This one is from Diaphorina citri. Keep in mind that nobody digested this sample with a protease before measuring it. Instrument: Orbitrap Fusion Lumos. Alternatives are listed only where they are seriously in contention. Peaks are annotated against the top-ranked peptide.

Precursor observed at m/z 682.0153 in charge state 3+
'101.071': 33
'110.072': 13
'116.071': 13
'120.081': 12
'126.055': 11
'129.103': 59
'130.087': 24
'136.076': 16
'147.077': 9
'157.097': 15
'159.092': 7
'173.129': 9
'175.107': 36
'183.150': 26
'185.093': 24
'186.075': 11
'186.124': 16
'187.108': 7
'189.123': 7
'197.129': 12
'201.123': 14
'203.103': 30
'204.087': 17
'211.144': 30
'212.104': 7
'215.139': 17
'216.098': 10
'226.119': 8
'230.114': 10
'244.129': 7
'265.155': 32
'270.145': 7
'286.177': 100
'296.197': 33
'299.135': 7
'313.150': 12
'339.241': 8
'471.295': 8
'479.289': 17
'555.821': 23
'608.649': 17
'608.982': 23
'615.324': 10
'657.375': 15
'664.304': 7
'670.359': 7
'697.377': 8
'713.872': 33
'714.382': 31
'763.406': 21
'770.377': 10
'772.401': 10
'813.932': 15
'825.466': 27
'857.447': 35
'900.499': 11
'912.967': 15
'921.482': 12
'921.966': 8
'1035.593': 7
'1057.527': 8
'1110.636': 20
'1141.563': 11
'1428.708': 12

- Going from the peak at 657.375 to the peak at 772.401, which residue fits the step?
  A difference of 115.026 is observed; it matches aspartate (D), residue mass 115.027.

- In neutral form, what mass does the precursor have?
  The m/z less the proton mass (1.00728), all multiplied by 3, is 2043.024 Da.

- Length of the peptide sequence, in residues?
  Peptide length = 19 residues.

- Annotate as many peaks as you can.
  189.12 = y2 +LG, 286.18 = y3 +P, 471.30 = y5 +GK, 657.38 = y6 +W, 772.40 = y7 +D, 900.50 = y8 +K, 1110.64 = y10 +PI, 555.82 = y10^2+, 670.36 = y12^2+ +ND, 713.87 = y13^2+ +S, 763.41 = y14^2+ +V, 813.93 = y15^2+ +T, 857.45 = y16^2+ +S, 921.48 = y17^2+ +Q, 203.10 = b2 +TT, 912.97 = y17-17^2+, 185.09 = b2-18, 313.15 = b3-18, 175.11 = a2, 339.24 = internal PIK, 101.07 = imm Q, 159.09 = imm W

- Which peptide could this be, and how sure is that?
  {"TTQSTVSNDPIKDWGKPLG": "secure, 99%"}